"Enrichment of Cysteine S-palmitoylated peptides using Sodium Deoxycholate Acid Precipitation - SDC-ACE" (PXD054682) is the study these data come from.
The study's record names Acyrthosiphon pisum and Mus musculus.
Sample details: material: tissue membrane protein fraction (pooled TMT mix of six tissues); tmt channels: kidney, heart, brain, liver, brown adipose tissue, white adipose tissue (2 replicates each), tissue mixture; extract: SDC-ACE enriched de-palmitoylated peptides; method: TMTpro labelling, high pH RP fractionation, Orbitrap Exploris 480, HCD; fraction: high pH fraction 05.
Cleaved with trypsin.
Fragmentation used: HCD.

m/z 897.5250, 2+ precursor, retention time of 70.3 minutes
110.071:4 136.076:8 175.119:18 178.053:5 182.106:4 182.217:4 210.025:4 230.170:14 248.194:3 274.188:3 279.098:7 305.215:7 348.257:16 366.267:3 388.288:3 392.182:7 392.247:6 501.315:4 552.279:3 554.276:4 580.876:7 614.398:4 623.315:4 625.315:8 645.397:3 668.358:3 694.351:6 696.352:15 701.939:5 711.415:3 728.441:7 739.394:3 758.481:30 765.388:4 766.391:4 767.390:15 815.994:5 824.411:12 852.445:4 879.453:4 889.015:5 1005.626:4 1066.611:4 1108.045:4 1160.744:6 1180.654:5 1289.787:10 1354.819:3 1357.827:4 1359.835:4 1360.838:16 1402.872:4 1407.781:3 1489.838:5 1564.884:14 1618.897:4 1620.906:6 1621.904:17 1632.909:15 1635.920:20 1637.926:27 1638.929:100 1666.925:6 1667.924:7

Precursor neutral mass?
The value is 1793.035 Da, the product of (m/z − 1.00728) and 2.

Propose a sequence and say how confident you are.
{"YDLLEK[TMTpro]NINIVR": "99%"}

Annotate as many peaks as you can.
136.076 Imm-Y, 175.119 y1, 274.188 y2, 279.098 b2, 305.215 tag ion, 392.182 b3, 501.315 y4, 580.876 y7^2+, 614.398 y5, 645.397 y8^2+, 701.939 y9^2+, 711.415 y6-NH3, 728.441 y6, 758.481 y10^2+, 815.994 y11^2+, 889.015 prec-NH3^2+, 1066.611 b6, 1160.744 y7, 1180.654 b7, 1289.787 y8, 1402.872 y9, 1407.781 b9

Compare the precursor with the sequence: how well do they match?
m/z (calc) = 897.5259; error = -1.0 ppm.

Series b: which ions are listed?
b2, b3, b6, b7 and b9.

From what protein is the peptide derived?
Aconitate hydratase, mitochondrial (Aco2, Q99KI0, Mus musculus), residues 45 to 56.